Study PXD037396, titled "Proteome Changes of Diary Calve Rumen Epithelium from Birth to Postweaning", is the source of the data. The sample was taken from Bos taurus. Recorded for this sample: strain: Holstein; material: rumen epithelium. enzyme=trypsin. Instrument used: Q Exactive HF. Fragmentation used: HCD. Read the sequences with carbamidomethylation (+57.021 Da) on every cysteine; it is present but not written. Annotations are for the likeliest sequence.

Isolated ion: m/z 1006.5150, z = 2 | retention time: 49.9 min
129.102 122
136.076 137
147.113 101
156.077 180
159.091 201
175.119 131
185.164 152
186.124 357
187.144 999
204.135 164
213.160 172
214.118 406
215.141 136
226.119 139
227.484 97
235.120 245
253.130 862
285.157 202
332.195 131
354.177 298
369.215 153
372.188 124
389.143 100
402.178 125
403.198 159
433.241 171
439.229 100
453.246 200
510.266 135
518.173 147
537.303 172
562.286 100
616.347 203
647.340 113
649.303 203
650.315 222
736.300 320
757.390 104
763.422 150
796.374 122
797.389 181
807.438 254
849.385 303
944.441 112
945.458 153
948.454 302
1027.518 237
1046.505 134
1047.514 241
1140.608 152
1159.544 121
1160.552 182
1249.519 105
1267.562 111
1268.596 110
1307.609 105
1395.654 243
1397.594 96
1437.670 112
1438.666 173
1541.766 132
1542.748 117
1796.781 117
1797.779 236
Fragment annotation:
156.077 → y1 +H
253.130 → y2 +P
439.229 → y4 +SV
510.266 → y5 +A
807.438 → y8 +PTV
1027.518 → y10 +GY
1140.608 → y11 +I
1541.766 → y14 +CLQ
214.118 → b2 +NV
285.157 → b3 +A
372.188 → b4 +S
235.120 → y2-H2O
354.177 → b4-H2O
453.246 → b5-H2O
186.124 → a2
369.215 → int(PTVA)
402.178 → int(CLQ)
136.076 → imm(Y)
Candidates:
1. NVASVCLQIGYPTVASVPH	secure, 99%
Formula: C89H142N24O27S
Intensity explained: 35%
Cleavages seen: 11 of 18
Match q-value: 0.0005
Measured neutral mass: 2011.015 Da